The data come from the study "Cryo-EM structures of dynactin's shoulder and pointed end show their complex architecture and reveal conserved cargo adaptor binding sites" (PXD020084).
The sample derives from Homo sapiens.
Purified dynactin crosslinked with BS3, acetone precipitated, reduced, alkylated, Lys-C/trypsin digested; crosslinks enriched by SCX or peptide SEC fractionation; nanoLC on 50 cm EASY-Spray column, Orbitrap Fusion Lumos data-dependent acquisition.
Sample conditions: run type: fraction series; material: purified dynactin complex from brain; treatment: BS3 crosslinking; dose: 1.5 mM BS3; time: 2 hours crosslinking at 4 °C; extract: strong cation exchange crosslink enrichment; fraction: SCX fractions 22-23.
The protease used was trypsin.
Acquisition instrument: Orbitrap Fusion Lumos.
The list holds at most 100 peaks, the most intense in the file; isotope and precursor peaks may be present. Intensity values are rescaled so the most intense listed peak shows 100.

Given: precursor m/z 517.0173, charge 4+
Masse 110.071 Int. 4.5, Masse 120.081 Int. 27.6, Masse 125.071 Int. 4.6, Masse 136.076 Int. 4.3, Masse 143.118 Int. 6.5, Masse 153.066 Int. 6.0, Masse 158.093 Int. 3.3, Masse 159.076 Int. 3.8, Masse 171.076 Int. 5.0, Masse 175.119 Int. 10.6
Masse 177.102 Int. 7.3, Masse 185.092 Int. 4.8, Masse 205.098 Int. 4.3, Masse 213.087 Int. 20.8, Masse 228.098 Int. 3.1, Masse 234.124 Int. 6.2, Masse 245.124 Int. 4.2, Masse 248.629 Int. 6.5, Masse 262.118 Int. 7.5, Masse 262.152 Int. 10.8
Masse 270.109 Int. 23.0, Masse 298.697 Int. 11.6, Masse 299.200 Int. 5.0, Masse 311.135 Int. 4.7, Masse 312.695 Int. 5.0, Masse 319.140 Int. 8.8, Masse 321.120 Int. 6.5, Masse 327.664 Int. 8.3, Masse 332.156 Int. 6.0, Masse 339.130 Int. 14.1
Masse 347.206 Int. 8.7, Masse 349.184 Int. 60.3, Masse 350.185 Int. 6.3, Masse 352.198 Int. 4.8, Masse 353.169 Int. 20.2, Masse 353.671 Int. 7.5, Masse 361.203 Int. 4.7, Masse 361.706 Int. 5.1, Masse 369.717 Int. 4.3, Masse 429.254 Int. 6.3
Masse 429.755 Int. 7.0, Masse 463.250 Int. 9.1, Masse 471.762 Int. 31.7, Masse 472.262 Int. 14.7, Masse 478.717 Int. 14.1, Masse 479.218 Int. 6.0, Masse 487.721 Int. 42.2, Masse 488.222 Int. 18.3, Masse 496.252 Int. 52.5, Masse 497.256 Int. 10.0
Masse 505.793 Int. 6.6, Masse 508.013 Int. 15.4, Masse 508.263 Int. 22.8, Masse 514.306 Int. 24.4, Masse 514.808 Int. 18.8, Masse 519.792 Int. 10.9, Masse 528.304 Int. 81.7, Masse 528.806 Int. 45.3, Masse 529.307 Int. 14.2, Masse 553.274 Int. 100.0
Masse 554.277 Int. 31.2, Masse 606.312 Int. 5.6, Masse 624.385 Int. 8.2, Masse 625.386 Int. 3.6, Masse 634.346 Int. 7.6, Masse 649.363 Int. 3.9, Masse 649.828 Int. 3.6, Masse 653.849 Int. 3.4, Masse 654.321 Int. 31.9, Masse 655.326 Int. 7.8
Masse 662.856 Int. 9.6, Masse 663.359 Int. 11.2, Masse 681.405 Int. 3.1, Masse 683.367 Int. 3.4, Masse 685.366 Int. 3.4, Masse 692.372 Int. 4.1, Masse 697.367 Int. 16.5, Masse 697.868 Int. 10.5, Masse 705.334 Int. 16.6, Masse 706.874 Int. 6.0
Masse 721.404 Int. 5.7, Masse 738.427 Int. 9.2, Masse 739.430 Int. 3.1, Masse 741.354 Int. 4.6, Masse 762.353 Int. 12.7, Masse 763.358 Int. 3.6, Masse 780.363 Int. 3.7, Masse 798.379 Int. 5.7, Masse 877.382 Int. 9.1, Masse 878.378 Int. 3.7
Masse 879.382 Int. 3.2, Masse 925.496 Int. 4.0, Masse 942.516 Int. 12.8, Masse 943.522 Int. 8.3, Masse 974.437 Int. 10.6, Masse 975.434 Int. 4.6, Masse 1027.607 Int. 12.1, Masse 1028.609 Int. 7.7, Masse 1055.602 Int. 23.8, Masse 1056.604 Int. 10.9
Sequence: KREPLNFGIPDGSTGFSSR
Confidence: confident, 99%
Mods: none | Formula: C90H141N27O29 | Theoretical neutral mass: 2064.0389 Da | Precursor mass error: +0.6 ppm | Protein: Receptor-binding cancer antigen expressed on SiSo cells (EBAG9, O00559) | Location: 112-130 | Neutral mass: 2064.040 Da | Residues whose order the peaks leave open: K1-L5, F7-G8, P10-D11
Ions assigned: 553.274 -> y5 | 528.304 -> b9^2 | 349.184 -> y3 | 496.252 -> y4 | 528.806 -> b9^2 iso1 | 654.321 -> y6 | 471.762 -> b8^2 | 554.277 -> y5 iso1 | 120.081 -> immonium F | 1055.602 -> b9 | 270.109 -> int(PDG) | 213.087 -> int(PD) | 697.367 -> b13-H2O^2 | 472.262 -> b8^2 iso1 | 529.307 -> b9^2 iso2 | 942.516 -> b8 | 1027.607 -> a9 | 663.359 -> b12^2 iso1 | 1056.604 -> b9 iso1 | 519.792 -> b9-NH3^2 | 262.152 -> y2 | 175.119 -> y1 | 697.868 -> b13-H2O^2 iso1 | 497.256 -> y4 iso1 | 662.856 -> b12^2 | 738.427 -> b6 | 463.250 -> b8-NH3^2 | 319.140 -> int(NFG) | 327.664 -> y6^2 | 943.522 -> b8 iso1 | 624.385 -> b5 | 655.326 -> y6 iso1 | 1028.609 -> a9 iso1 | 634.346 -> b11^2 | 262.118 -> int(NF) | 177.102 -> int(FG-CO) | 248.629 -> y4^2 | 350.185 -> y3 iso1 | 234.124 -> int(NF-CO) | 332.156 -> y3-NH3 | 721.404 -> b6-NH3 | 798.379 -> y8 | 312.695 -> b5^2 | 185.092 -> int(PD-CO) | 361.203 -> b6-NH3^2 | 741.354 -> y7 | 205.098 -> int(FG) | 369.717 -> b6^2 | 245.124 -> y2-NH3 | 925.496 -> b8-NH3 | 159.076 -> int(TG) | 780.363 -> y8-H2O | 625.386 -> b5 iso1 | 653.849 -> b12-H2O^2 | 158.093 -> y1-NH3 | 739.430 -> b6 iso1